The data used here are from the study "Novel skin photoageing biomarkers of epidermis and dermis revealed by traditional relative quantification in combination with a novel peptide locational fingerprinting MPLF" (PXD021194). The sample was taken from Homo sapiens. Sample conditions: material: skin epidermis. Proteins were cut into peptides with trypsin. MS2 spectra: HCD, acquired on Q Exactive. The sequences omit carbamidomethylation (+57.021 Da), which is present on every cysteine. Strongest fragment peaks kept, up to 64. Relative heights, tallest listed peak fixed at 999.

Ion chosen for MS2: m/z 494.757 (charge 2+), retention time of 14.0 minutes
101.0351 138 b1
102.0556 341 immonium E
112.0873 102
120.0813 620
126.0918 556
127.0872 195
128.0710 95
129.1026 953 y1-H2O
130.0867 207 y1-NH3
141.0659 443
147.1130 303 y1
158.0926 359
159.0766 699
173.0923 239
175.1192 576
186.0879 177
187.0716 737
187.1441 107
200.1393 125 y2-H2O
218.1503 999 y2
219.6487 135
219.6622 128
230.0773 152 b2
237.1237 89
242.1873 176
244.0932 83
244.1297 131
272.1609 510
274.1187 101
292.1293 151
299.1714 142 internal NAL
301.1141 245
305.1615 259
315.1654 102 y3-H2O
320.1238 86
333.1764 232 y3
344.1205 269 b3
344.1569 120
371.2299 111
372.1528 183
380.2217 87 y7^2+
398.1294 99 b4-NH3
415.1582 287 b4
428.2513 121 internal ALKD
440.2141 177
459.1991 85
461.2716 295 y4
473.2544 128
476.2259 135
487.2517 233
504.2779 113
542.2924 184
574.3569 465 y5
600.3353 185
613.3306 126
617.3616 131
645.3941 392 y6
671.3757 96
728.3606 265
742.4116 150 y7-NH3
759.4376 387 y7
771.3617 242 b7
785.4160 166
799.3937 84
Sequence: [Carbamyl]-GENALKDAK
Estimated confidence: 85%
Molecular formula: C40H69N13O16
Monoisotopic mass: 987.4985 Da
Matched intensity: 41%
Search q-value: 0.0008
Protein: Keratin, type II cytoskeletal 1 (KRT1, P04264)
Residues: 433-441
Organism: Homo sapiens
Precursor neutral mass: 987.499 Da